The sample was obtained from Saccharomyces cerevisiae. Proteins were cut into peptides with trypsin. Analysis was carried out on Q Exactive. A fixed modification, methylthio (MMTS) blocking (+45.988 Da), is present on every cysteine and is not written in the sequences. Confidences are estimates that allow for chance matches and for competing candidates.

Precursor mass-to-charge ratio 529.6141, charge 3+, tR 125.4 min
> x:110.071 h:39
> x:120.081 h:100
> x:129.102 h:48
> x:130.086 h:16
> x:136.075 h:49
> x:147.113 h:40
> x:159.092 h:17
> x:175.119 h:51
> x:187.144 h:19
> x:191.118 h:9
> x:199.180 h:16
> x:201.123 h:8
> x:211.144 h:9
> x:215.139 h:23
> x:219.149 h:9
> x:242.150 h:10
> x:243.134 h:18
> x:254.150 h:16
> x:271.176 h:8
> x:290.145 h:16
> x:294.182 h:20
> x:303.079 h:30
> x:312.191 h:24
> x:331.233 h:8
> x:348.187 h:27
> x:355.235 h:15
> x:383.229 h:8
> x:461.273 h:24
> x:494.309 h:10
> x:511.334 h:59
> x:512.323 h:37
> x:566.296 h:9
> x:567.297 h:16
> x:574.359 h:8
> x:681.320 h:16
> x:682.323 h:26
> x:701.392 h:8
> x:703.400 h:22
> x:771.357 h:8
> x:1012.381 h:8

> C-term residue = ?
Lysine, written K.

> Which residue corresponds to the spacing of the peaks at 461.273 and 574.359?
The difference is 113.086, which corresponds to leucine or isoleucine (L/I), residue mass 113.084.

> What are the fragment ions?
147.113 = y1 +K, 348.187 = y3 +SN, 461.273 = y4 +I, 574.359 = y5 +L, 703.400 = y6 +E, 243.134 = b2 +LE, 771.357 = b7, 129.102 = y1-18, 130.086 = y1-17, 215.139 = a2

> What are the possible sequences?
  LEDGINELELISNK, 0.99

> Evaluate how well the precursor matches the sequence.
Compared with the calculated m/z (529.6139), the error amounts to +0.3 ppm.

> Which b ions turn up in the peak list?
b2 and b7.

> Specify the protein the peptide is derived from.
Midasin (MDN1, Q12019), residues 2688 to 2701.